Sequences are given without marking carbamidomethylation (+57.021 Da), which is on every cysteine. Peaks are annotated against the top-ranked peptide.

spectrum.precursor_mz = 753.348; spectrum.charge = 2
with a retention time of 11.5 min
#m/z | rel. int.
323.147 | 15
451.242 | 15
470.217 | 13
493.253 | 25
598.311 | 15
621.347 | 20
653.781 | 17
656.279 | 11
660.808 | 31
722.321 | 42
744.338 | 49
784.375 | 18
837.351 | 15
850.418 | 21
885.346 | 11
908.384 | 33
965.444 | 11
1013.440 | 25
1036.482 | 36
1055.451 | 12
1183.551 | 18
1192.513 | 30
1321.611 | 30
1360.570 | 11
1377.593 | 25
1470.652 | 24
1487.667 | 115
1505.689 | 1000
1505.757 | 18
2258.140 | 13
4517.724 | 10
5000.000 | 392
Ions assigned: 493.253 (y4) | 722.321 (y7 +GGD) | 837.351 (y8 +D) | 908.384 (y9 +A) | 1055.451 (y10 +F) | 1192.513 (y11 +H) | 653.781 (y12²⁺ +N) | 1377.593 (y13 +A) | 451.242 (b4) | 598.311 (b5 +F) | 784.375 (b7 +AD) | 1013.440 (b10 +GGD) | 1360.570 (y13-NH3) | 744.338 (prec-H2O²⁺) | 1505.689 (prec)
Leading candidate: KANHFADGGDFGNR [secure]
Molecular formula: C64H92N22O21 | Explained intensity: 63% | Measured neutral mass: 1504.681 Da | Order not shown by the fragments: G8-D10, F11-R14

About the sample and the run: The sample derives from Adineta vaga. Recorded for this sample: material: whole animal soluble protein extract. Proteolysis: trypsin. Acquisition was done on timsTOF Pro.